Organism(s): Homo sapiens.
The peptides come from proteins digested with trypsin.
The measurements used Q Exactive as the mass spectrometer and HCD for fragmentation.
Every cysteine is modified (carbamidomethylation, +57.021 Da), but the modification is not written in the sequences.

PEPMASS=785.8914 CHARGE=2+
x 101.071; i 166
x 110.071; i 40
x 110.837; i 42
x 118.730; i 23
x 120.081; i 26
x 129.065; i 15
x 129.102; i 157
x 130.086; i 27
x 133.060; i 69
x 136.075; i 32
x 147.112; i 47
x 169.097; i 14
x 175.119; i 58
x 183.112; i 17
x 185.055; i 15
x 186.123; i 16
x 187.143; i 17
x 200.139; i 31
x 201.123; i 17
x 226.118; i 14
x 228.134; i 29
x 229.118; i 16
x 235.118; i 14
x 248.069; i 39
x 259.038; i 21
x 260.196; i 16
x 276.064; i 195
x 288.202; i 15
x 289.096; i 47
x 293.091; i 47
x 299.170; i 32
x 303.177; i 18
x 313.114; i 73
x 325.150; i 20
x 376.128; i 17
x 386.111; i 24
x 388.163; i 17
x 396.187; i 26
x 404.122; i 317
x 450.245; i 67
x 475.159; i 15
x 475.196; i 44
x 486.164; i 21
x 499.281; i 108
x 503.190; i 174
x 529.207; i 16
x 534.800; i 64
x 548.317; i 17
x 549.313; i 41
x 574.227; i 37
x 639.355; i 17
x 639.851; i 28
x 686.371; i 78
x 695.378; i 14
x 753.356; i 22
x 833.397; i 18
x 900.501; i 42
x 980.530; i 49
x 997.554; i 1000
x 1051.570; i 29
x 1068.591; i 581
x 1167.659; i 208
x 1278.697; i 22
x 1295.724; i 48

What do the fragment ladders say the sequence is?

Given a precursor m/z of 785.8914 and a charge of 2+, the neutral mass equals 1569.768 Da.

y ladder, read from the C-terminal end, beginning with water plus a proton (19.018):
y1 175.119: +156.101 = R
y2 303.177: +128.058 = Q
y3 450.245: +147.068 = F
y4 549.313: +99.068 = V
y5 686.371: +137.058 = H
y7 900.501: +214.130 = a gap that may be L/I + T (this step gives no order)
y8 997.554: +97.053 = P
y9 1068.591: +71.037 = A
y10 1167.659: +99.068 = V
y11 1295.724: +128.065 = Q
Spacing between the final y ion and MH+: 275.05 = a gap that may be C(+57.02) + D (this step gives no order)

b series, N-terminal end first, starting from the mass of a proton (1.007):
b2 276.064: +275.057 = a gap that may be C(+57.02) + D (this step gives no order)
b3 404.122: +128.058 = Q
b4 503.190: +99.068 = V
b5 574.227: +71.037 = A

What the steps support is [275.057]QVAP[214.130]HVFQR; they leave the rest open.

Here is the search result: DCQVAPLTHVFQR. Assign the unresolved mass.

275.057: DC(+57.02), 275.058 by calculation
214.130: LT, 214.132 by calculation
Total: 1569.772 Da calculated, 1569.768 Da from the precursor.

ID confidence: firm
Identified fragments: Imm-Q (101.071) | Imm-H (110.071) | Imm-F (120.081) | int(AP) (169.097) | y1 (175.119) | int(QV-28) (200.139) | int(QV) (228.134) | a2 (248.069) | b2 (276.064) | int(CQ) (289.096) | int(QVA) (299.170) | y2 (303.177) | a3 (376.128) | b3-18 (386.111) | int(CQV) (388.163) | b3 (404.122) | y3 (450.245) | a4 (475.196) | b4-17 (486.164) | y8^2 (499.281) | b4 (503.190) | y9^2 (534.800) | int(PLTHV) (548.317) | y4 (549.313) | b5 (574.227) | y11-18^2 (639.355) | y11-17^2 (639.851) | y5 (686.371) | y7 (900.501) | y8-17 (980.530) | y8 (997.554) | y9-17 (1051.570) | y9 (1068.591) | y10 (1167.659) | y11-17 (1278.697) | y11 (1295.724)